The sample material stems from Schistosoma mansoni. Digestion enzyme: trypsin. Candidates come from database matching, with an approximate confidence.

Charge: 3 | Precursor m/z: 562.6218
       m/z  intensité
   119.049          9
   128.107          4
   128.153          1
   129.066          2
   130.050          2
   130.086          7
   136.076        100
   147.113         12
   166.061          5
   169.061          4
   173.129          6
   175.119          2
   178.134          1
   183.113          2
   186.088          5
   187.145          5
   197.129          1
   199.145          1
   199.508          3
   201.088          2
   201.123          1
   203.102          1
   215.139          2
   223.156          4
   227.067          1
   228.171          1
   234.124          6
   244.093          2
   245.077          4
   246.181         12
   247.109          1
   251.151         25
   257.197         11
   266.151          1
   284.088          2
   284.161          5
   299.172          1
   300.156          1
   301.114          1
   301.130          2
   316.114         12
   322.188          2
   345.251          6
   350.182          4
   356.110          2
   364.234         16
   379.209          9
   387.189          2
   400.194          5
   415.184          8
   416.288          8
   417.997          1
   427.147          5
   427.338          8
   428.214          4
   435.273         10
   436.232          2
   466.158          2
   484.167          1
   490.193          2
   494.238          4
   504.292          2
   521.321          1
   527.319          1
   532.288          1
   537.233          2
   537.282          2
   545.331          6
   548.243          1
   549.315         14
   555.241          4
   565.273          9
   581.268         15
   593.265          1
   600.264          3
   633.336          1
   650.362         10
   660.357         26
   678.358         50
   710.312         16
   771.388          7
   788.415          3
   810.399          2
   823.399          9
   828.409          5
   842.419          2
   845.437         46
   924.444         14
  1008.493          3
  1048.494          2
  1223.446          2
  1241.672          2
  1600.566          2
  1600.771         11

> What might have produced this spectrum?
IHLANEYGQDEAVVK, very strong

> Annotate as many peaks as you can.
y1 at 147.11, y2 at 246.18, y3 at 345.25, y3^2 at 173.13, y4 at 416.29, y5 at 545.33, y6 at 660.36, y7 at 788.42, y8 at 845.44, y9 at 1008.49, b2 at 251.15, b3 at 364.23, b4 at 435.27, b5 at 549.32, b6 at 678.36, y1-NH3 at 130.09, y2-H2O at 228.17, y5-H2O at 527.32, y7-NH3 at 771.39, y8-NH3 at 828.41, b5-NH3 at 532.29, a2 at 223.16, a5 at 521.32, a6 at 650.36, int. AN at 186.09, int. VV at 199.15, int. EA at 201.09, int. DE-H2O at 227.07, int. NE at 244.09, int. DE at 245.08, int. LAN at 299.17, int. EAV at 300.16, int. GQD at 301.11, int. DEA at 316.11, int. HLA at 322.19, int. DEAV at 415.18, int. LANE at 428.21, int. HLAN at 436.23, immonium Y at 136.08

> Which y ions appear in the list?
y1, y2, y3, y4, y5, y6, y7, y8 and y9.

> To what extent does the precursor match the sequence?
theoretical_mz=562.6213; error=+0.9 ppm.

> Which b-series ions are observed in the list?
b2, b3, b4, b5 and b6.

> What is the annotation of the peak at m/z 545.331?
m/z 545.331 represents y5, namely the last 5 residues (EAVVK), charge 1+.